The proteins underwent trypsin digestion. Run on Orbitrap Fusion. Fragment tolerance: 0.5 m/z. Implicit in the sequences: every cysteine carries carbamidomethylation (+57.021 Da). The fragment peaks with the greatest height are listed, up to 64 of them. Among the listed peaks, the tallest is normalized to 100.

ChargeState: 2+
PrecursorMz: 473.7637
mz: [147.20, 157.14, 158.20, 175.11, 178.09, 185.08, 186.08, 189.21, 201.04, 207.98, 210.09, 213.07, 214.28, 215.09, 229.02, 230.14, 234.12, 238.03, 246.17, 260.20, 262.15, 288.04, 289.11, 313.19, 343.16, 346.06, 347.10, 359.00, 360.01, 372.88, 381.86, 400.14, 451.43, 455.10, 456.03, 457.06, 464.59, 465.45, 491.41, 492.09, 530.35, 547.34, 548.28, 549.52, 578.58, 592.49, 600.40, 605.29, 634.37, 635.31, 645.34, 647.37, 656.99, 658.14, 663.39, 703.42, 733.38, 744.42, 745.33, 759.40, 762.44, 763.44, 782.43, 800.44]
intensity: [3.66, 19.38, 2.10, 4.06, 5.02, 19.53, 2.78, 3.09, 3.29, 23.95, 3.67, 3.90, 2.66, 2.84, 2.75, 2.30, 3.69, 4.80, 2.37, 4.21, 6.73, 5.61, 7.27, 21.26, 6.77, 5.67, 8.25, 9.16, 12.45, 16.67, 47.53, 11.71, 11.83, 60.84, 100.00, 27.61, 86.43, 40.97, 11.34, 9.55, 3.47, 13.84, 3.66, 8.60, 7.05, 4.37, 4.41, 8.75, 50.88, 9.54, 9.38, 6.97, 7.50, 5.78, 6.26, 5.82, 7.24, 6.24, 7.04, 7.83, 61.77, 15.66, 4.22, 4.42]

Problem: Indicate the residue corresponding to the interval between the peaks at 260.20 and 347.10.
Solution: A difference of 86.90 is observed; it matches serine (S), residue mass 87.03.

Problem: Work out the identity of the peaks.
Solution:
prec-H2O²⁺	464.59
y7	762.44
y6	634.37
y7²⁺	381.86
b3	313.19
b2	185.08
a2	157.14
y7-H2O²⁺	372.88
y7 isotope	763.44
y5	547.34
b4	400.14
y6 isotope	635.31
y3	347.10
y7-H2O	744.42
b8	800.44
b6	600.40
b8-H2O	782.43
y2	260.20
y1	147.20
y5 isotope	548.28
y5-NH3	530.35

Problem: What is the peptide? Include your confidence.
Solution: AIQSAESIK - probable

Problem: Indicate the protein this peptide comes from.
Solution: SWI/SNF complex subunit SWI3 (SWI3, P32591), residues 630 to 638.

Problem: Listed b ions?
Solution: b2, b3, b4, b6 and b8.